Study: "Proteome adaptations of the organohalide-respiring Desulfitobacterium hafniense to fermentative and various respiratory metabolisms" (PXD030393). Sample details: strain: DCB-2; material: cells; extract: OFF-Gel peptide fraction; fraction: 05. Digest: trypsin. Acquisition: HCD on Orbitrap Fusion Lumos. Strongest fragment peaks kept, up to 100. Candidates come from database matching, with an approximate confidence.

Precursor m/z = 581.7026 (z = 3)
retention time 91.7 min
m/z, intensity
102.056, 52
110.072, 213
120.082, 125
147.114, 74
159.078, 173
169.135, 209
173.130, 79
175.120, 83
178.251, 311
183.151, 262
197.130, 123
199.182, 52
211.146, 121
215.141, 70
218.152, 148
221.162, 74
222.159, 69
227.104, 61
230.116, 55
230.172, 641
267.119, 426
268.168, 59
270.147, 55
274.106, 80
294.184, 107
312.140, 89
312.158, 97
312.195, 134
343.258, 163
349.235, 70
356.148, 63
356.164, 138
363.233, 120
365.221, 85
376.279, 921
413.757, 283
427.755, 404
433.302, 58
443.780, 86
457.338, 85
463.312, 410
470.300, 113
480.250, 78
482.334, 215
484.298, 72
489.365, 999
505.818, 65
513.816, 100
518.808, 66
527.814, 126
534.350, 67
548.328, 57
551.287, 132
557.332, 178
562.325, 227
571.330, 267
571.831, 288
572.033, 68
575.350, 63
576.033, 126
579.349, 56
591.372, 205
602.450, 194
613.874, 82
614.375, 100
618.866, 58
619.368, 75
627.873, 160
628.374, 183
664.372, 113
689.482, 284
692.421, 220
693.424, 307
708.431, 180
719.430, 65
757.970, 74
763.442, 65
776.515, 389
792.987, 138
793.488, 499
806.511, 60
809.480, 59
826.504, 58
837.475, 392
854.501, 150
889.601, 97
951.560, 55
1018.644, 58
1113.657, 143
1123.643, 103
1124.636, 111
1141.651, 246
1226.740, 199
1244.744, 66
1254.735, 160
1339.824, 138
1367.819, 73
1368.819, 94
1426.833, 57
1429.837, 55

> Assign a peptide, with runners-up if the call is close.
#1 [TMT6plex]-LRPEEISSIIK[TMT6plex] (confidence 0.99)

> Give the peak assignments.
imm. E 102.06 | internal PE 227.10 | whole tag 230.17 | b1 343.26 | internal PEE 356.15 | b4(2+) 363.23 | y1 376.28 | b5(2+) 427.76 | b2-17 482.33 | b6(2+) 484.30 | y2 489.37 | b7-18(2+) 518.81 | b7(2+) 527.81 | b8-18(2+) 562.33 | b8(2+) 571.33 | b8(2+) 13C 571.83 | parent-17(3+) 576.03 | y3 602.45 | y9-18(2+) 613.87 | y9-18(2+) 13C 614.38 | b9-18(2+) 618.87 | b9-18(2+) 13C 619.37 | b9(2+) 627.87 | b9(2+) 13C 628.37 | y4 689.48 | b4-17 708.43 | y5 776.52 | a5 826.50 | b5-17 837.48 | b5 854.50 | y6 889.60 | y7 1018.64 | a8 1113.66 | b8-18 1123.64 | b8-17 1124.64 | b8 1141.65 | y9-18 1226.74 | y9 1244.74 | b9 1254.74 | a10 1339.82 | b10 1367.82 | b10 13C 1368.82

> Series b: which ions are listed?
b1, b4, b5, b6, b7, b8, b9 and b10.

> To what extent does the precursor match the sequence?
The calculated m/z is 581.6975, so the error is +8.7 ppm.

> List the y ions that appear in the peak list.
y1, y2, y3, y4, y5, y6, y7 and y9.